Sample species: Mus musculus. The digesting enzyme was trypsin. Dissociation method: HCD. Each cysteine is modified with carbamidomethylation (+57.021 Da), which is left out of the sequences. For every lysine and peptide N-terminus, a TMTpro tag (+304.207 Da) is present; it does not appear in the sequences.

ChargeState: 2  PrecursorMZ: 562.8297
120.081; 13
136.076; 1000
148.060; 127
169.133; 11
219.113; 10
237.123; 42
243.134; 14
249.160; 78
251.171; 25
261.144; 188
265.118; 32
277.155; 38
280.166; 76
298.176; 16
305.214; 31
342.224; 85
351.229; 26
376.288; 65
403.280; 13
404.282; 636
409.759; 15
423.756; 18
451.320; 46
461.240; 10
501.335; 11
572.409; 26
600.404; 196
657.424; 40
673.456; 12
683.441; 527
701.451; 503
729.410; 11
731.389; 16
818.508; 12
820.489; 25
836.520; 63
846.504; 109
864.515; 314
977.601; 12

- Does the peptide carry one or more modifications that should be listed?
  None.

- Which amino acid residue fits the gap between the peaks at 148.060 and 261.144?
  Here the gap is 113.084, a match for leucine or isoleucine (L/I) with its residue mass of 113.084.

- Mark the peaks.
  {"148.060": "y1 +E", "261.144": "y2 +L", "404.282": "b1 +V", "501.335": "b2 +P", "600.404": "b3 +V", "701.451": "b4 +T", "864.515": "b5 +Y", "977.601": "b6 +L", "243.134": "y2-H2O", "683.441": "b4-H2O", "846.504": "b5-H2O", "376.288": "a1", "572.409": "a3", "673.456": "a4", "836.520": "a5", "237.123": "internal TY-CO", "249.160": "internal YL-CO", "265.118": "internal TY", "277.155": "internal YL", "280.166": "internal PVT-H2O", "298.176": "internal PVT", "461.240": "internal PVTY", "136.076": "Y immonium", "305.214": "intact tag"}

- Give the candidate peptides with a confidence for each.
  VPVTYLE 0.99

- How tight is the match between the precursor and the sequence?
  The error is -0.1 ppm, given a calculated m/z of 562.8298.

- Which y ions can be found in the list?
  y1 and y2.